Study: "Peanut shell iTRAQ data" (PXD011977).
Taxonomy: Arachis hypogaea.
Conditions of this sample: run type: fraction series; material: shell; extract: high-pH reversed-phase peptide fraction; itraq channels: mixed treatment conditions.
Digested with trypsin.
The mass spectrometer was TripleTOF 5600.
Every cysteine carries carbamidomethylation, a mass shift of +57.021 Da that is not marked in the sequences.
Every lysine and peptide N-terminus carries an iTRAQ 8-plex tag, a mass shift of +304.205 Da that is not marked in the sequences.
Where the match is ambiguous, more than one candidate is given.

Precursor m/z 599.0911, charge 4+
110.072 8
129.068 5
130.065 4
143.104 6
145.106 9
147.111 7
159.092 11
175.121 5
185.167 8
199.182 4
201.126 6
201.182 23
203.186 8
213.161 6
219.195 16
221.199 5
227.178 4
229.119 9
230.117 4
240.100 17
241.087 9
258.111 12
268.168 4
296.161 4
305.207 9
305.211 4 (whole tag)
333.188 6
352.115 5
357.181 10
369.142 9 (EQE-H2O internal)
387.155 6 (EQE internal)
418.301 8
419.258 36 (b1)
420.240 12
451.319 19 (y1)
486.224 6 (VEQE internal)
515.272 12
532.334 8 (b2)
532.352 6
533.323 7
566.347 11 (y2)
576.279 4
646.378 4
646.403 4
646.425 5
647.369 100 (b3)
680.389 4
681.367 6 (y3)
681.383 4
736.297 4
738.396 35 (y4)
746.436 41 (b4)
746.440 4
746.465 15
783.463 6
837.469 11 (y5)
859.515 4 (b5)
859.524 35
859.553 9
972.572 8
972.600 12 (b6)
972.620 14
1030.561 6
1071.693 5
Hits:
  NIDVLLVEQEVVGDDK	99%
Modifications: only the fixed ones | Molecular formula: C91[13C]14H177N25[15N]2O35 | Monoisotopic mass: 2392.3311 Da | Mass error: +1.8 ppm | Backbone bonds with an ion: 11 of 15 | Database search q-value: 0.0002 | Residues whose order the peaks leave open: V7-V11